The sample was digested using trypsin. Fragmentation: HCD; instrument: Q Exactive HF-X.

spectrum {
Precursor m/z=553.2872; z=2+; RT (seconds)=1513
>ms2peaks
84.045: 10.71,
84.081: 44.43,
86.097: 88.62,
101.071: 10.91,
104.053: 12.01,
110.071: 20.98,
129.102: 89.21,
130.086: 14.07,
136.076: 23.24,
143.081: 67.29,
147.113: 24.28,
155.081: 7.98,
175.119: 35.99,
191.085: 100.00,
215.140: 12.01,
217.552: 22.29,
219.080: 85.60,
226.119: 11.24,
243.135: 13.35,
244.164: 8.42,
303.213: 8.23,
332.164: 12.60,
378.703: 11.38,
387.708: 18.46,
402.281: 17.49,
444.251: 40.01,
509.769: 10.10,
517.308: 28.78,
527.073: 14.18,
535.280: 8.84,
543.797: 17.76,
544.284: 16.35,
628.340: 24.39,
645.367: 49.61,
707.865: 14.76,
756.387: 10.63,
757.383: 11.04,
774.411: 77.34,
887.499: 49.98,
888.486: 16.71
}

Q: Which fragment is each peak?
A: 175.12: y1 +R | 303.21: y2 +K | 402.28: y3 +V | 517.31: y4 +D | 645.37: y5 +Q | 774.41: y6 +E | 387.71: y6^2 | 887.50: y7 +I | 444.25: y7^2 | 509.77: y8^2 +M | 219.08: b2 +SM | 332.16: b3 +I | 628.34: y5-NH3 | 757.38: y6-NH3 | 378.70: y6-H2O^2 | 191.09: a2 | 544.28: precursor-H2O^2 | 215.14: int. IE-CO | 243.14: int. IE | 84.05: immonium E-H2O | 84.08: immonium K-NH3 | 86.10: immonium L/I | 101.07: immonium Q | 104.05: immonium M

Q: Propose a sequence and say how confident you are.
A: SMIEQDVKR (prob. 99%)

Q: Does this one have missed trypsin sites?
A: The peptide has 1, after K8.